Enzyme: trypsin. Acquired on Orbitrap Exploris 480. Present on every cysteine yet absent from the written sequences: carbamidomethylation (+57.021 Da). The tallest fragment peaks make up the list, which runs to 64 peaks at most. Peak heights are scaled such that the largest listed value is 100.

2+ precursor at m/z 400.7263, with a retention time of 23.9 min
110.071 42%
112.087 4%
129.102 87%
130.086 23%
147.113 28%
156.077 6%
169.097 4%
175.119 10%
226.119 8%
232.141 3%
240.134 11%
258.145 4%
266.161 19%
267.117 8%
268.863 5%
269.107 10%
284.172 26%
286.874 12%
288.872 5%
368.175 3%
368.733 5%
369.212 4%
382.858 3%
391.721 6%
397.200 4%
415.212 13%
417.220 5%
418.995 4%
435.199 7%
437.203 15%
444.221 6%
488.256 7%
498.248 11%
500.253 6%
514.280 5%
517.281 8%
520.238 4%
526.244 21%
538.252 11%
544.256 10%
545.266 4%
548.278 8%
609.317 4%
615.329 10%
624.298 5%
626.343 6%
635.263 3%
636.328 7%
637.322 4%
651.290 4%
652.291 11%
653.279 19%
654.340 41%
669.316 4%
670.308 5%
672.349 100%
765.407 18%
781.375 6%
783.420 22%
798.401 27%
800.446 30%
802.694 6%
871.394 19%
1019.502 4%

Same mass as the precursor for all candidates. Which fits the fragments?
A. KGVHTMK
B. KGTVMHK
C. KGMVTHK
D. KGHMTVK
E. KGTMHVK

KGTVMHK (B).

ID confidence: 0.99
Peak identities: 110.071 is H immonium | 129.102 is y1-H2O | 130.086 is y1-NH3 | 147.113 is y1 | 169.097 is b2-NH3 | 240.134 is GTV-H2O internal | 258.145 is GTV internal | 266.161 is y2-H2O | 284.172 is y2 | 368.175 is VMH internal | 369.212 is b4-NH3 | 391.721 is parent-H2O^2 | 397.200 is y3-H2O | 415.212 is y3 | 500.253 is b5-NH3 | 514.280 is y4 | 517.281 is b5 | 615.329 is y5 | 626.343 is a6 | 636.328 is b6-H2O | 654.340 is b6 | 672.349 is y6 | 800.446 is parent